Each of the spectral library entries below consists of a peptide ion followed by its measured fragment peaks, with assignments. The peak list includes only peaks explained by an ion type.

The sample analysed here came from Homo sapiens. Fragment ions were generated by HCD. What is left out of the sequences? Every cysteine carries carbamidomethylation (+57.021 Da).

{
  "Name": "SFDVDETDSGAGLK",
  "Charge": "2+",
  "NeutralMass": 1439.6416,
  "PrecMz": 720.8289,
  "ms2": [[120.08,10,"imm. F"],[129.10,3,"y1-H2O"],[130.09,1,"y1-NH3"],[147.11,4,"y1"],[187.11,17,"int(DV-CO)"],[207.11,100,"a2"],[215.10,7,"int(DV)"],[235.11,37,"b2"],[245.08,4,"int(DE)"],[260.20,1,"y2"],[263.10,11,"int(FD)"],[317.22,9,"y3"],[330.13,5,"int(DVD)"],[332.13,4,"b3-H2O"],[350.14,88,"b3"],[388.26,4,"y4"],[421.21,9,"a4"],[445.28,9,"y5"],[449.20,4,"b4"],[532.31,19,"y6"],[546.22,2,"b5-H2O"],[564.24,3,"b5"],[647.34,16,"y7"],[730.38,2,"y8-H2O"],[748.39,31,"y8"],[859.42,7,"y9-H2O"],[877.43,30,"y9"],[974.45,7,"y10-H2O"],[992.46,92,"y10"],[1073.52,2,"y11-H2O"],[1091.52,26,"y11"],[1188.53,4,"y12-H2O"],[1206.55,46,"y12"]]
}
Conf.: near certain, 99%

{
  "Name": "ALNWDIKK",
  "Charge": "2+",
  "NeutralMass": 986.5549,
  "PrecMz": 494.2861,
  "ms2": [[129.10,18,"y1-H2O"],[130.09,5,"y1-NH3"],[147.11,9,"y1"],[157.13,100,"a2"],[159.09,4,"imm. W"],[185.13,45,"b2"],[201.12,2,"int(DI-CO)"],[228.13,4,"int(LN)"],[229.12,2,"int(DI)"],[242.19,3,"int(IK)"],[257.20,2,"y2-H2O"],[275.21,12,"y2"],[299.17,5,"b3"],[301.13,6,"int(NW)"],[302.12,2,"int(WD)"],[357.21,2,"int(DIK)"],[388.29,9,"y3"],[402.23,4,"y6²⁺"],[415.20,2,"int(WDI)"],[416.16,7,"int(NWD)"],[458.77,8,"y7²⁺"],[503.32,10,"y4"],[529.24,4,"int(LNWD)"],[583.25,2,"b5-NH3"],[600.28,4,"b5"],[689.40,16,"y5"],[696.34,2,"b6-NH3"],[713.37,3,"b6"],[786.42,6,"y6-NH3"],[803.44,35,"y6"],[899.50,2,"y7-NH3"],[916.53,18,"y7"],[987.57,36,"precursor"]]
}
Conf.: near certain, 99%

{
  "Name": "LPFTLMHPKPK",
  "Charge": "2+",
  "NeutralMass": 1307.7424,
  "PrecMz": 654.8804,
  "ms2": [[110.07,3,"imm. H"],[120.08,8,"imm. F"],[129.10,23,"y1-H2O"],[147.11,9,"y1"],[183.15,30,"a2"],[211.14,27,"b2"],[217.13,31,"int(PF-CO)"],[226.16,54,"y2-H2O"],[244.17,100,"y2"],[245.13,17,"int(PF)"],[328.17,5,"int(PFT-H2O)"],[346.18,18,"int(PFT)"],[372.26,4,"y3"],[382.19,5,"int(LMH)"],[441.25,19,"b4-H2O"],[459.26,9,"b4"],[469.31,55,"y4"],[483.24,5,"int(TLMH)"],[549.81,6,"y9²⁺"],[589.34,19,"y5-NH3"],[589.83,5,"y10-NH3²⁺"],[598.34,65,"y10²⁺"],[606.38,15,"y5"],[645.88,7,"precursor-H2O²⁺"],[727.36,23,"int(PFTLMH)"],[737.41,20,"y6"],[840.44,20,"b7"],[850.50,22,"y7"],[951.54,52,"y8"],[1065.60,6,"b9"],[1080.60,7,"y9-H2O"],[1098.61,51,"y9"],[1195.67,8,"y10"]]
}
Conf.: near certain, 99%